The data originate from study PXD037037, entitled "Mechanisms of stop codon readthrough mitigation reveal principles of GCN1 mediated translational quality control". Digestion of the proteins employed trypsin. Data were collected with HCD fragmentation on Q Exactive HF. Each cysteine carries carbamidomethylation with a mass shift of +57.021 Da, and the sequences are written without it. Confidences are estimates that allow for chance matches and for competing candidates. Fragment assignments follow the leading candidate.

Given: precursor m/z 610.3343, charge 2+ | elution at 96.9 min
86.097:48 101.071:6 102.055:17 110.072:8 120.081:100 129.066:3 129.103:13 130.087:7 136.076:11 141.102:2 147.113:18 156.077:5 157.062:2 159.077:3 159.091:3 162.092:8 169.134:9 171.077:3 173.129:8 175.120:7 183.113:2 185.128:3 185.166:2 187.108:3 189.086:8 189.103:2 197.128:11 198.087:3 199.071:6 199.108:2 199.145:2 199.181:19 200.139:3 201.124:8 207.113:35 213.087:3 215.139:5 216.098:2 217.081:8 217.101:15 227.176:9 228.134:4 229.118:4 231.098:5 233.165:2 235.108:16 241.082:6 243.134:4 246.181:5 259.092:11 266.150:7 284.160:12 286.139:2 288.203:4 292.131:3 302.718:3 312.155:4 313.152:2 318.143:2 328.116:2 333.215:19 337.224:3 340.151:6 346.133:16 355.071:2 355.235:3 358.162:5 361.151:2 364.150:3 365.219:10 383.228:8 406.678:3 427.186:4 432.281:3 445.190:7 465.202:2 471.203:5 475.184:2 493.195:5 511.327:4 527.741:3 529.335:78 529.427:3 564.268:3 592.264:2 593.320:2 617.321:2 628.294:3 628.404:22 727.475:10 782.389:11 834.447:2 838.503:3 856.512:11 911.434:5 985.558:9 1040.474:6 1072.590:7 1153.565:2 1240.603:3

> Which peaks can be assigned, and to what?
m/z 147.113: y1 +K
m/z 246.181: y2 +V
m/z 333.215: y3 +S
m/z 432.281: y4 +V
m/z 529.335: y5 +P
m/z 628.404: y6 +V
m/z 727.475: y7 +V
m/z 856.512: y8 +E
m/z 985.558: y9 +E
m/z 1072.590: y10 +S
m/z 235.108: b2 +FS
m/z 364.150: b3 +E
m/z 493.195: b4 +E
m/z 592.264: b5 +V
m/z 129.103: y1-H2O
m/z 130.087: y1-NH3
m/z 511.327: y5-H2O
m/z 355.235: y7-H2O++
m/z 838.503: y8-H2O
m/z 475.184: b4-H2O
m/z 207.113: a2
m/z 465.202: a4
m/z 564.268: a5
m/z 169.134: internal VP-CO
m/z 187.108: internal VS
m/z 189.086: internal SE-CO
m/z 197.128: internal VP
m/z 199.071: internal SE-H2O
m/z 199.145: internal VV
m/z 201.124: internal EV-CO
m/z 217.081: internal SE
m/z 229.118: internal EV
m/z 231.098: internal EE-CO
m/z 241.082: internal EE-H2O
m/z 259.092: internal EE
m/z 266.150: internal PVS-H2O
m/z 284.160: internal PVS
m/z 340.151: internal EEV-H2O
m/z 358.162: internal EEV
m/z 383.228: internal VPVS
m/z 445.190: internal SEEV
m/z 102.055: Imm-E
m/z 120.081: Imm-F

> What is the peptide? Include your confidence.
1. FSEEVVPVSVK	very strong

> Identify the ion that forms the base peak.
Peak at m/z 120.081, assigned Imm-F: the immonium ion of phenylalanine.

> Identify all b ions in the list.
b2, b3, b4 and b5.